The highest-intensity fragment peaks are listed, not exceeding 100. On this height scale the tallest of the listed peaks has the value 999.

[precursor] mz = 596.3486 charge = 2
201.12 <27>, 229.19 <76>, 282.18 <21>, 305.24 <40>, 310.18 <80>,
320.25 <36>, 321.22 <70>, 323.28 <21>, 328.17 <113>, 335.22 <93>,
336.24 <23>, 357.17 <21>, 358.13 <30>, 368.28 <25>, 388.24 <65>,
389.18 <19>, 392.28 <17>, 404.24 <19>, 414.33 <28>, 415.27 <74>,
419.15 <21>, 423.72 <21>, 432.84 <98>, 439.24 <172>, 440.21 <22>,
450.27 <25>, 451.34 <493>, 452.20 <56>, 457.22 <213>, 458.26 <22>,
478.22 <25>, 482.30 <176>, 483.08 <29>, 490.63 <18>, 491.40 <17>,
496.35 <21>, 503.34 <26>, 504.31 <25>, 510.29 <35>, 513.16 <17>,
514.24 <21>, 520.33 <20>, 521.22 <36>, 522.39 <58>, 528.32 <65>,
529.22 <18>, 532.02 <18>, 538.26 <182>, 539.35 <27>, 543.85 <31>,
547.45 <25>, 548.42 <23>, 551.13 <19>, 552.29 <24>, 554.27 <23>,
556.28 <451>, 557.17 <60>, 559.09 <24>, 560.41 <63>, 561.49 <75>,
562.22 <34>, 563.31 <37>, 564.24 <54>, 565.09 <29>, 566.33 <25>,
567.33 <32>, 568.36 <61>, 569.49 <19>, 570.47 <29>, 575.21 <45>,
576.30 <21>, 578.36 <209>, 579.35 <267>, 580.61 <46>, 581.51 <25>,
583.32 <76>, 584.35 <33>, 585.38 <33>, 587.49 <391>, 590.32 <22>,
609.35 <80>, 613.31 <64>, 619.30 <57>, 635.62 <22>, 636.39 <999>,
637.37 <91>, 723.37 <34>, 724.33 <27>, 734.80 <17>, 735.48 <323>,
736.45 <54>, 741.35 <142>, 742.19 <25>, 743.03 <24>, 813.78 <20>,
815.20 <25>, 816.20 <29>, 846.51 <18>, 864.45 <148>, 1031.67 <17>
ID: EVVEVGQK[TMTpro] [0.99]
Modifications: a TMTpro tag on K8; Formula: C46[13C]7H91N11[15N]2O17; Calculated monoisotopic mass: 1190.6831 Da; Mass error: -0.4 ppm; Matched intensity: 66%; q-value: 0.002; Stretches of unproven order: E1-V2
Fragment assignments: 201.12 -> a2, 229.19 -> b2, 310.18 -> b3-H2O, 328.17 -> b3, 432.84 -> y5²⁺, 439.24 -> b4-H2O, 440.21 -> b4-H2O M+1, 451.34 -> y1, 452.20 -> y1 M+1, 457.22 -> b4, 458.26 -> b4 M+1, 482.30 -> y6²⁺, 528.32 -> a5, 538.26 -> b5-H2O, 539.35 -> b5-H2O M+1, 556.28 -> b5, 557.17 -> b5 M+1, 579.35 -> y2, 587.49 -> precursor-H2O²⁺, 613.31 -> b6, 636.39 -> y3, 637.37 -> y3 M+1, 723.37 -> b7-H2O, 735.48 -> y4, 736.45 -> y4 M+1, 741.35 -> b7, 742.19 -> b7 M+1, 846.51 -> y5-H2O, 864.45 -> y5

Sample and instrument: Sampled organism(s): Homo sapiens. The sample: strain: HEK293; material: streptavidin pulldown of cell lysate; extract: biotinylated proteins (BASU proximity labelling, streptavidin enrichment); mixed conditions: ZIKV sfRNA-BoxB or control RNA motif, Zika virus or mock infection. The sample was digested using trypsin. Instrument: Q Exactive HF; fragmentation: CID. Low-resolution MS/MS; allow 0.5 m/z on fragment masses.